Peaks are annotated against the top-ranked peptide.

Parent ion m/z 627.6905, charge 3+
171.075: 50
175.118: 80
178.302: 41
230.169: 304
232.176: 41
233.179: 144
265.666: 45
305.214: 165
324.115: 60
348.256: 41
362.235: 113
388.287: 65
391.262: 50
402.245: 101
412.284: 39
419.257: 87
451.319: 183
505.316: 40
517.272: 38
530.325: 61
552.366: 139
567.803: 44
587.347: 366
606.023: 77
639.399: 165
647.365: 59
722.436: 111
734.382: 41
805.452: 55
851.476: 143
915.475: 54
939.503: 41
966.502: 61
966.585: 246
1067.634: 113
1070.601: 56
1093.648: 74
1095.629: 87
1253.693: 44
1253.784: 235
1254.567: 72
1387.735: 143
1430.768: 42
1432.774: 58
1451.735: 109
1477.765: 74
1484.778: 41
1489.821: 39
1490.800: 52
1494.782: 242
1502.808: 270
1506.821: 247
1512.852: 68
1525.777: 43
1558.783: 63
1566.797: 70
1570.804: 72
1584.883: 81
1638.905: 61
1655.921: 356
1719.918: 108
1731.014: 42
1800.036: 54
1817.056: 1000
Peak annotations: y1 451.319, y2 552.366, y3 639.399, y5 915.475, b1 419.257, b3 966.585, b4 1095.629, y4-CH4SO 722.436, y5-CH4SO 851.476, y6-CH4SO 966.502, a1 391.262, a4 1067.634, tag ion 305.214
Best match: [TMTpro]-NK[TMTpro]DEM[Oxidation]STK[TMTpro] (0.90)
Formula: C61[13C]21H140N14[15N]6O26S
Calculated mass: 1880.0495 Da
Mass error: +0.1 ppm
Explained intensity: 22%
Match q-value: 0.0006
Protein match: Plakophilin-3 (Pkp3, Q9QY23)
Residues: 688-695
Observed mass: 1880.050 Da
Order taken from the database: K2-D3

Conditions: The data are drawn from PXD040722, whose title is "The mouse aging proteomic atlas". The sample material stems from Mus musculus. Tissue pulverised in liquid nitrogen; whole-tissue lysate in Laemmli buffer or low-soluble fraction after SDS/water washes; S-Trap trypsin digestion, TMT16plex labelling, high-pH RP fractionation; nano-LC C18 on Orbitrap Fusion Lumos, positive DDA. Experimental condition: strain: C57BL/6J; genotype: wild type; mixed in run: ages 6, 15, 24 and 30 months. Digest: trypsin. MS used: Orbitrap Fusion Lumos.